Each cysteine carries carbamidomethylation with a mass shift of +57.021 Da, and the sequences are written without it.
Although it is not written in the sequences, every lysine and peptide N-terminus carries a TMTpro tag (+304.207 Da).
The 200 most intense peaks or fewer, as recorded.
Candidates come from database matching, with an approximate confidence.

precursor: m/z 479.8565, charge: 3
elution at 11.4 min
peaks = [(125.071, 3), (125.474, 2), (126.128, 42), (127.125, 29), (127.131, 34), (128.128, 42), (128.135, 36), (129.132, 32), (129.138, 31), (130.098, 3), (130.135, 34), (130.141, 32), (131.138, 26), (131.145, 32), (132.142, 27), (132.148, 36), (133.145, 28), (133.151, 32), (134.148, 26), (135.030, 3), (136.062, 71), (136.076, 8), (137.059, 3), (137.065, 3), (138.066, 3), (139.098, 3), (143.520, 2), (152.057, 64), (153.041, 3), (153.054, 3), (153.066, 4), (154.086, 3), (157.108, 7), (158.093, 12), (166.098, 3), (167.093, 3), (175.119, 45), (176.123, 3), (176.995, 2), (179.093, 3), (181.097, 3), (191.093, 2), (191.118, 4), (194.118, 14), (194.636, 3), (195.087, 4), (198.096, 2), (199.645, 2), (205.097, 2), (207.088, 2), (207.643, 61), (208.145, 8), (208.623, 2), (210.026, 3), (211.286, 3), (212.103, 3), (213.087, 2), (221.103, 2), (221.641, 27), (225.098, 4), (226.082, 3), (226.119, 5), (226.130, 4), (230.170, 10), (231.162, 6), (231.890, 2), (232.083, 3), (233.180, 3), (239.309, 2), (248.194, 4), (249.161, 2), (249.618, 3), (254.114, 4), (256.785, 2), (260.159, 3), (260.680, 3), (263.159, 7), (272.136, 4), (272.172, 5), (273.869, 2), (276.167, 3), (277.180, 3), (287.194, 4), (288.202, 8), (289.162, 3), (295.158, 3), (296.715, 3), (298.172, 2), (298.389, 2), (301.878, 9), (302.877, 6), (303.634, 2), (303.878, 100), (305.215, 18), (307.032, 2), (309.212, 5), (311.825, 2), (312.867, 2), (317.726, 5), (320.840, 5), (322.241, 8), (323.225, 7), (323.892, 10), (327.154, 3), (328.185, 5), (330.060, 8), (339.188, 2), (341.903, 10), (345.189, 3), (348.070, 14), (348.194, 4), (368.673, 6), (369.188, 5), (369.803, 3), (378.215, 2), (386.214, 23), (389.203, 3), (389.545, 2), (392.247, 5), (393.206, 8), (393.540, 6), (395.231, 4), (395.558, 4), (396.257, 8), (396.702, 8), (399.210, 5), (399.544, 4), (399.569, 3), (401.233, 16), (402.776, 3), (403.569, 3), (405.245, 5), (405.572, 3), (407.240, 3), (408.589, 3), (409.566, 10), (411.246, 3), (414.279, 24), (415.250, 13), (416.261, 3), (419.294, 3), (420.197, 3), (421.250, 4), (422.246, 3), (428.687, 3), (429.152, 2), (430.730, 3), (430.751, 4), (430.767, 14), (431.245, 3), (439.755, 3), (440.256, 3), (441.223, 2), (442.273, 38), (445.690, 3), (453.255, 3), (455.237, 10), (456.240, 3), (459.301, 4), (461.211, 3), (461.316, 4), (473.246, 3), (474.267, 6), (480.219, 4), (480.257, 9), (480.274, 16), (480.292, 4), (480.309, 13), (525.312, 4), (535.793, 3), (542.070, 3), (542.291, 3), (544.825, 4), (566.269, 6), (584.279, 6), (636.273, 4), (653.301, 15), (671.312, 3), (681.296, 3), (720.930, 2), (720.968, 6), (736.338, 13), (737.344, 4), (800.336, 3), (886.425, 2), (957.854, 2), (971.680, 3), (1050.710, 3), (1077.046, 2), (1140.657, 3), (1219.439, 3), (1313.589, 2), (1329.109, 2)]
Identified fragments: 175.119 -> y(1)+ +R; 289.162 -> y(2)+ +N; 386.214 -> y(3)+ +P; 442.273 -> b(1)+ +H; 221.641 -> b(1)++; 295.158 -> b(2)++ +M(+15.99); 157.108 -> y(1)-H2O+; 158.093 -> y(1)-NH3+; 272.136 -> y(2)-NH3+; 369.188 -> y(3)-NH3+; 455.237 -> y(4)-H3PO4+; 584.279 -> y(5)-H3PO4+; 525.312 -> b(2)-CH4SO+; 414.279 -> a(1)+; 305.215 -> tag ion; 126.128 -> tag reporter; 127.125 -> tag reporter; 127.131 -> tag reporter; 128.128 -> tag reporter; 128.135 -> tag reporter; 129.132 -> tag reporter; 129.138 -> tag reporter; 130.135 -> tag reporter; 130.141 -> tag reporter; 131.138 -> tag reporter; 131.145 -> tag reporter; 132.142 -> tag reporter; 132.148 -> tag reporter; 133.145 -> tag reporter; 133.151 -> tag reporter; 134.148 -> tag reporter; 176.123 -> y(1)+ iso1; 456.240 -> y(4)-H3PO4+ iso1
Proposed sequence: HM(+15.99)S(+79.97)ES(+79.97)PNR, probability 99%
PTMs: oxidation on M2, phosphorylation on S3 and phosphorylation on S5
Molecular formula: C45[13C]7H87N15[15N]2O24P2S
Calculated monoisotopic mass: 1436.5481 Da
Precursor mass error: -0.3 ppm
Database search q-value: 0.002
Observed mass: 1436.548 Da
Order not shown by the fragments: S3-S5

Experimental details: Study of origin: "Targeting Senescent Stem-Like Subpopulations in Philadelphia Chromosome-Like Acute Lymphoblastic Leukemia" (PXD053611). Sampled organism(s): Mus musculus. Recorded for this sample: run type: fraction series; material: leukemia cells from xenograft; health: CRLF2-rearranged Ph-like B-cell acute lymphoblastic leukemia; treatment: ruxolitinib in vivo; extract: TiO2 phosphopeptide enrichment; mixed channels: ruxolitinib 0, 3, 7, 28, 56 days in two xenograft models; fraction: 8. Protease: trypsin. Run on Q Exactive HF, fragmented with HCD.